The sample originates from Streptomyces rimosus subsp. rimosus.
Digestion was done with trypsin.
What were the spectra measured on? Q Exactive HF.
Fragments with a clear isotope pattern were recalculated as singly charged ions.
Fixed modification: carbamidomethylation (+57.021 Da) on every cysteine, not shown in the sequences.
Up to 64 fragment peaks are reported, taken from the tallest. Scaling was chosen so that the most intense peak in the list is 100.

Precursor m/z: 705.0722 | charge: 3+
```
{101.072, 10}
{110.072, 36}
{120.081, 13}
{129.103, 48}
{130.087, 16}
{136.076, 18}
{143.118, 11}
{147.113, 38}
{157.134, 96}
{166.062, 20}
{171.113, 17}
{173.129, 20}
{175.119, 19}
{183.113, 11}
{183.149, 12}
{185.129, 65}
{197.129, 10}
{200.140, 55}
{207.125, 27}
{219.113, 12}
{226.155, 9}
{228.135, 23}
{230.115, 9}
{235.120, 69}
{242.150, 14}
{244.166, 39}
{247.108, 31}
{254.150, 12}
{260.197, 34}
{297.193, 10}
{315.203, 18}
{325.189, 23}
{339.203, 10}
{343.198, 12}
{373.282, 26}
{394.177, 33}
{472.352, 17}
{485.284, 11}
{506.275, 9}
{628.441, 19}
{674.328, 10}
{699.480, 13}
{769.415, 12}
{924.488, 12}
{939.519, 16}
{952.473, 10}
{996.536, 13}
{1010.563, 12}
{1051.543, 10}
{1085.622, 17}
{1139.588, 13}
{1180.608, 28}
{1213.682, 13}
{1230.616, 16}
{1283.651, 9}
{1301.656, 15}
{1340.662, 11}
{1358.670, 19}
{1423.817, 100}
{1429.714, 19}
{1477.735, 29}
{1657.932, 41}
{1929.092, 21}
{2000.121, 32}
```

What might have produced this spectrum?
IAGTIPHPIQGEEAAGVVLLK
Confidence: 0.99

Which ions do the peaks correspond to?
imm(Q)	101.072
imm(H)	110.072
y_1-18	129.103
y_1-17	130.087
y_1	147.113
a_2	157.134
b_2	185.129
int. PH-28	207.125
int. AGV	228.135
int. AGT	230.115
int. PH	235.120
b_3	242.150
y_2	260.197
a_4	315.203
b_4-18	325.189
int. PIQ	339.203
b_4	343.198
y_3	373.282
y_4	472.352
y_6	628.441
y_7	699.480
b_11	1085.622
y_12	1213.682
y_14	1423.817
y_16	1657.932
y_19	1929.092
y_20	2000.121